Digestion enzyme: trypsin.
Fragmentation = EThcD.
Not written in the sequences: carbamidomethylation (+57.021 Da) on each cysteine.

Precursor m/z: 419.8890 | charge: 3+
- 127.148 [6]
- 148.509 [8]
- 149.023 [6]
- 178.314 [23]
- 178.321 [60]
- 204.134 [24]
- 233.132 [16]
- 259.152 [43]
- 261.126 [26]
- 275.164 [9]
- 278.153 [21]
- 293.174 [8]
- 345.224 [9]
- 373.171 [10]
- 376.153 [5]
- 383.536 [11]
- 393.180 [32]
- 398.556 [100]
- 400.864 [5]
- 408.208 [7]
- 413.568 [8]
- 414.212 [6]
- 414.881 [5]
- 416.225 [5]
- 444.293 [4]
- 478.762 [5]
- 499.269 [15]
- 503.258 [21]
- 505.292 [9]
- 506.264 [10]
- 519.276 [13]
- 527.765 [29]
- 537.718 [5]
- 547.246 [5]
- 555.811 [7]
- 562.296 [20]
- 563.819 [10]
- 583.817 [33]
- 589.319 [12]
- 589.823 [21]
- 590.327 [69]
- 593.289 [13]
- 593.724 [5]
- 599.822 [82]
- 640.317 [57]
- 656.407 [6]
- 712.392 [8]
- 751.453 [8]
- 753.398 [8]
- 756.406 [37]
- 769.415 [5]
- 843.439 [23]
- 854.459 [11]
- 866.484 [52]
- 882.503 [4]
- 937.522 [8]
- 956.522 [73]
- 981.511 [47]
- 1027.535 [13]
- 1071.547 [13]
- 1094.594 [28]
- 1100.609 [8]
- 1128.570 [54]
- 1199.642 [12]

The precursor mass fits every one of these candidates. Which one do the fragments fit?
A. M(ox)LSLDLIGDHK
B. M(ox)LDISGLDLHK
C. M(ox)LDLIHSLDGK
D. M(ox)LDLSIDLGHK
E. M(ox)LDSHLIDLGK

C (M(ox)LDLIHSLDGK). A count of matched b, y, c and z ions gives 8 for A, 15 for B, 25 for C, 15 for D and 16 for E.

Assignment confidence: high
Peak labels: y2 204.134, y5 519.276, y7 769.415, y8 882.503, y9²⁺ 499.269, y10²⁺ 555.811, z4 416.225, z5 503.258, z6 640.317, z7 753.398, z8 866.484, z9 981.511, z10 1094.594, b2 261.126, b3 376.153, b9²⁺ 527.765, c2 278.153, c3 393.180, c4 506.264, c6 756.406, c7 843.439, c8 956.522, c8²⁺ 478.762, c9 1071.547, c10 1128.570, a2 233.132, p-CH4SO³⁺ 398.556, p-NH3³⁺ 414.212, internal SLDG 373.171